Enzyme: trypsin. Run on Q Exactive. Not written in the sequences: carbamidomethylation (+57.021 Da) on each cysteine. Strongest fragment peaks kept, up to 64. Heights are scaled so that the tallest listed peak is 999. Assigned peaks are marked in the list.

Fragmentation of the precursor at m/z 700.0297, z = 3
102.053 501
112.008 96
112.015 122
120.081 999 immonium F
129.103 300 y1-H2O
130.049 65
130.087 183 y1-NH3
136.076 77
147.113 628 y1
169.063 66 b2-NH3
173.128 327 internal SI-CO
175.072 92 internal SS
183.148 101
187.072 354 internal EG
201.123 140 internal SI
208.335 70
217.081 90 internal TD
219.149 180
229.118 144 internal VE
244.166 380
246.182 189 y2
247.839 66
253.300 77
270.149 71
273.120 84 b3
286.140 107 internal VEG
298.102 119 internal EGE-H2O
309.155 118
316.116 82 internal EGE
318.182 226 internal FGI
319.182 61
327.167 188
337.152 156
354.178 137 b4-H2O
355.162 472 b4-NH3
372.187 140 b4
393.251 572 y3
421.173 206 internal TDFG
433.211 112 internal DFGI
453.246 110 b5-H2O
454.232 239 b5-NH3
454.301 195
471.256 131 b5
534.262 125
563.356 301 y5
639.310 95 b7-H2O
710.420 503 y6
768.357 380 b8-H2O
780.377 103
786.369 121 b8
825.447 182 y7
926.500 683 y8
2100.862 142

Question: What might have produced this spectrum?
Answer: QGSVVEGEVSSITDFGIFVK
Confidence in the match: 0.99

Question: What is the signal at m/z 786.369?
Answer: The signal at m/z 786.369 is annotated b8: the first 8 residues (QGSVVEGE), charge 1+.

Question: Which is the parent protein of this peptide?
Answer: Cytidylate kinase (cmk, S6A0W4, Treponema pedis), residues 689 to 708.

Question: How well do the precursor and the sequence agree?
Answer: That is an error of +2.0 ppm, since the calculated m/z is 700.0283.

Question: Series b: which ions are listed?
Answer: b3, b4, b5 and b8.